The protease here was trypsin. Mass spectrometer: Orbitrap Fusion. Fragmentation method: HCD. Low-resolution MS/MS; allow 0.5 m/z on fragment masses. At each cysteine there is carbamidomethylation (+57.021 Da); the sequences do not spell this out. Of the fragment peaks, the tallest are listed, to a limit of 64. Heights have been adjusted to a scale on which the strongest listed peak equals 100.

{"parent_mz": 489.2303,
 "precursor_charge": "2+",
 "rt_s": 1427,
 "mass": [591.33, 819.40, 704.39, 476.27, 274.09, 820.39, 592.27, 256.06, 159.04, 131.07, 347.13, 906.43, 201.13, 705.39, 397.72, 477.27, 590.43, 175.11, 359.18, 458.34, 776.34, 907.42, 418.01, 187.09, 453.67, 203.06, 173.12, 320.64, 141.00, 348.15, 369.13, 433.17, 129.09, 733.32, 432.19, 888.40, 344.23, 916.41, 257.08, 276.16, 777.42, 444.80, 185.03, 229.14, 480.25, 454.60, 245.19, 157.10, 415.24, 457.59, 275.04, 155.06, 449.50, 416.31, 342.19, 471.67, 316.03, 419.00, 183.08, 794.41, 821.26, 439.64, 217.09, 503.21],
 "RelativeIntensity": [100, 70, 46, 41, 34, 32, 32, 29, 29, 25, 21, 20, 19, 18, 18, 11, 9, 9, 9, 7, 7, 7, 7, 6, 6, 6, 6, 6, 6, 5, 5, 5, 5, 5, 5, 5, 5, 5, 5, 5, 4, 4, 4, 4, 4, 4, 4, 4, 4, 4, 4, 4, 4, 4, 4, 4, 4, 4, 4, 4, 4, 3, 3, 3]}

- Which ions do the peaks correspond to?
  175.11: y1, 276.16: y2, 347.13: y3, 476.27: y4, 591.33: y5, 704.39: y6, 819.40: y7, 906.43: y8, 159.04: b2, 274.09: b3, 157.10: y1-H2O, 458.34: y4-H2O, 888.40: y8-H2O, 141.00: b2-H2O, 256.06: b3-H2O, 369.13: b4-H2O, 131.07: a2, 359.18: a4, 480.25: precursor-H2O++, 477.27: y4 iso1, 592.27: y5 iso1, 705.39: y6 iso1, 820.39: y7 iso1, 907.42: y8 iso1

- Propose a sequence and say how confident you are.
  ASDLDEATR 0.99